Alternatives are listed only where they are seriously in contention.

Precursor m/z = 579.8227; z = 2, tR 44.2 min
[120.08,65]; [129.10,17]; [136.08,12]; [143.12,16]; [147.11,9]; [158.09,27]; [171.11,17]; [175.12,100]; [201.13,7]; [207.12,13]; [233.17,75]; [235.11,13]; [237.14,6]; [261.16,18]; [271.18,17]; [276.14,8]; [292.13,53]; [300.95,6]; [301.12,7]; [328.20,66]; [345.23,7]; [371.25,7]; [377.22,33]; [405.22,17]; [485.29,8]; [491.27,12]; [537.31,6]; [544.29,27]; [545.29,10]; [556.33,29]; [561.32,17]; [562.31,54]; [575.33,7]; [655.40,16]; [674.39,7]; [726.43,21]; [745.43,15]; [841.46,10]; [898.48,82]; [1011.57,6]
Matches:
1) FLGDAVANPVR (99%)
Calculated mass: 1157.6193 Da; Cleavages seen: 9 of 10; Observed mass: 1157.631 Da
Fragment assignments:
[120.08,65] = imm. F; [129.10,17] = ?; [136.08,12] = ?; [143.12,16] = internal LG-CO; [147.11,9] = ?; [158.09,27] = y1-NH3; [171.11,17] = internal LG; [175.12,100] = y1; [201.13,7] = ?; [207.12,13] = ?; [233.17,75] = a2; [235.11,13] = ?; [237.14,6] = ?; [261.16,18] = b2; [271.18,17] = ?; [276.14,8] = ?; [292.13,53] = ?; [300.95,6] = ?; [301.12,7] = ?; [328.20,66] = y6++; [345.23,7] = ?; [371.25,7] = y3; [377.22,33] = ?; [405.22,17] = ?; [485.29,8] = y4; [491.27,12] = ?; [537.31,6] = ?; [544.29,27] = ?; [545.29,10] = ?; [556.33,29] = y5; [561.32,17] = ?; [562.31,54] = ?; [575.33,7] = ?; [655.40,16] = y6; [674.39,7] = ?; [726.43,21] = y7; [745.43,15] = ?; [841.46,10] = y8; [898.48,82] = y9; [1011.57,6] = y10

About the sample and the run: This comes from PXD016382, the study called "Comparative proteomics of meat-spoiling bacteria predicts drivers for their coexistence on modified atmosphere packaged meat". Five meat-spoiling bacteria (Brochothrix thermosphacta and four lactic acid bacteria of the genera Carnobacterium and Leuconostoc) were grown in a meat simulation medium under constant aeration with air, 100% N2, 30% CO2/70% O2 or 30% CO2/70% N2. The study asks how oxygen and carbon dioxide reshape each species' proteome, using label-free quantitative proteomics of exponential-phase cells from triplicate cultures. Experimental condition: material: bacterial cells; medium: meat simulation medium; time: exponential growth phase. The protease here was trypsin. Instrument and fragmentation method: Q Exactive HF-X, HCD.